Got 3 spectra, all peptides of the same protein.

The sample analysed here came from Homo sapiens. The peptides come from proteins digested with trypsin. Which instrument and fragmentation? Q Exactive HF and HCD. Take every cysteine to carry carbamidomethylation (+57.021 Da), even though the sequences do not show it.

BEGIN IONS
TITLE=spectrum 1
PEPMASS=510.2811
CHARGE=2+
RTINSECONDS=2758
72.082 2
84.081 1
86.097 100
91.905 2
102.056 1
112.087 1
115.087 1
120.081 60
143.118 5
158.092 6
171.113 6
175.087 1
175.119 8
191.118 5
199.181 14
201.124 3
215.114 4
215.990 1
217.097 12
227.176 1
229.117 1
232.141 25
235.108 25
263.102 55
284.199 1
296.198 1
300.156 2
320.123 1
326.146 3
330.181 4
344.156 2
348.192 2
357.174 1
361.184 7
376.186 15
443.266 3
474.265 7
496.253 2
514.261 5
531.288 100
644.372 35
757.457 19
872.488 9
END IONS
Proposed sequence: FDLIGLEGR (firm)
Peak identities: immonium L/I = 86.097; immonium E = 102.056; immonium R-NH3 = 112.087; immonium F = 120.081; internal IG-CO = 143.118; y1-NH3 = 158.092; internal IG = 171.113; y1 = 175.119; internal LI-CO = 199.181; internal DL-CO = 201.124; y2-NH3 = 215.114; internal LI = 227.176; internal DL = 229.117; y2 = 232.141; a2 = 235.108; b2 = 263.102; internal LIG = 284.199; internal GLE = 300.156; y3-NH3 = 344.156; a3 = 348.192; internal GLEG = 357.174; y3 = 361.184; b3 = 376.186; y4 = 474.265; y5-NH3 = 514.261; y5 = 531.288; y6 = 644.372; y7 = 757.457; y8 = 872.488

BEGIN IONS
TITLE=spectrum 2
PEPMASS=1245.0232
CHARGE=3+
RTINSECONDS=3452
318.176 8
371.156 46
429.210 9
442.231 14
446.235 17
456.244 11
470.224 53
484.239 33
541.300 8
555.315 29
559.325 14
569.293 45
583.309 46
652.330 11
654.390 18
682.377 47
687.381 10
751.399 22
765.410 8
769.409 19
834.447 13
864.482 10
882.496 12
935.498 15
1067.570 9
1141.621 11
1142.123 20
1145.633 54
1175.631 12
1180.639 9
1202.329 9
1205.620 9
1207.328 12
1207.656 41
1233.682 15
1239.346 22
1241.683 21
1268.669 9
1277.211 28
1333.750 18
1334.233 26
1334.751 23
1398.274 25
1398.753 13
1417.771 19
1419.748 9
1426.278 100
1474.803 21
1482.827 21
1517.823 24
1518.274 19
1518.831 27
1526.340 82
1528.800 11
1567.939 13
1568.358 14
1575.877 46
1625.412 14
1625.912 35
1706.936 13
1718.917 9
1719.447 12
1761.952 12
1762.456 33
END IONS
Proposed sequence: LPSGEVVSIGQLASLAQRPVANAGGSKPLTFQIQGNK (firm)
Peak identities: y3 = 318.176; internal PSGE = 371.156; y4-NH3 = 429.210; y4 = 446.235; a5 = 456.244; internal PSGEV = 470.224; b5 = 484.239; a6 = 555.315; y5 = 559.325; internal PSGEVV = 569.293; b6 = 583.309; b7 = 682.377; y6 = 687.381; b8-H2O = 751.399; b8 = 769.409; y7 = 834.447; b9-H2O = 864.482; b9 = 882.496; y8 = 935.498; b11 = 1067.570; y22++ = 1141.621; y22++ isotope = 1142.123; y10 = 1145.633; y36+++ = 1207.328; y36+++ isotope = 1207.656; b13-H2O = 1233.682; prec-NH3+++ = 1239.346; y24++ = 1241.683; y25-NH3++ = 1268.669; y25++ = 1277.211; y26++ = 1333.750; b28-H2O++ = 1334.233; y13 = 1417.771; y28++ = 1426.278; y14 = 1474.803; y29++ = 1482.827; y30-NH3++ = 1517.823; y30++ = 1526.340; y15-NH3 = 1528.800; y31++ = 1575.877; y32++ = 1625.412; y32++ isotope = 1625.912; y35++ = 1761.952; y35++ isotope = 1762.456

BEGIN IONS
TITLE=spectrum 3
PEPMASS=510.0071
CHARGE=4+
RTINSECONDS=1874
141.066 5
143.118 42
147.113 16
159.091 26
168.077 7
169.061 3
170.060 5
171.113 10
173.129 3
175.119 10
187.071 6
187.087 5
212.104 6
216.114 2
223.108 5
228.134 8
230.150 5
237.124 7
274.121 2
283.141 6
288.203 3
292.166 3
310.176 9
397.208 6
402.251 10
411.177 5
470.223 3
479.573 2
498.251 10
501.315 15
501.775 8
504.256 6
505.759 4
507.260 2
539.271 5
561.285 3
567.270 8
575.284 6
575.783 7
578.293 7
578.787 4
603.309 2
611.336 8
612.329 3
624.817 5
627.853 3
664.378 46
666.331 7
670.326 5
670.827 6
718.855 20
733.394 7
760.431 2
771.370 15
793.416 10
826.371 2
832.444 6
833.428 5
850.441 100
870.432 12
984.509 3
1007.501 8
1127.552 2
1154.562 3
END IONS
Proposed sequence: QGWTKPNAFHVCITSYK (firm)
Peak identities: y1 = 147.113; immonium W = 159.091; b2-H2O = 168.077; b2-NH3 = 169.061; internal PNA = 283.141; y2-H2O = 292.166; y2 = 310.176; y3 = 397.208; y12+++ = 479.573; y4 = 498.251; y8++ = 504.256; prec-NH3++++ = 505.759; internal PNAFH = 567.270; b10-H2O++ = 575.284; b10-NH3++ = 575.783; y5 = 611.336; b11-H2O++ = 624.817; internal PNAFHV = 666.331; y11++ = 670.326; y11++ isotope = 670.827; y12++ = 718.855; y6 = 771.370; y14++ = 833.428; y7 = 870.432; y8 = 1007.501; y9 = 1154.562

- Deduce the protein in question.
  Helicase SRCAP (SRCAP, Q6ZRS2).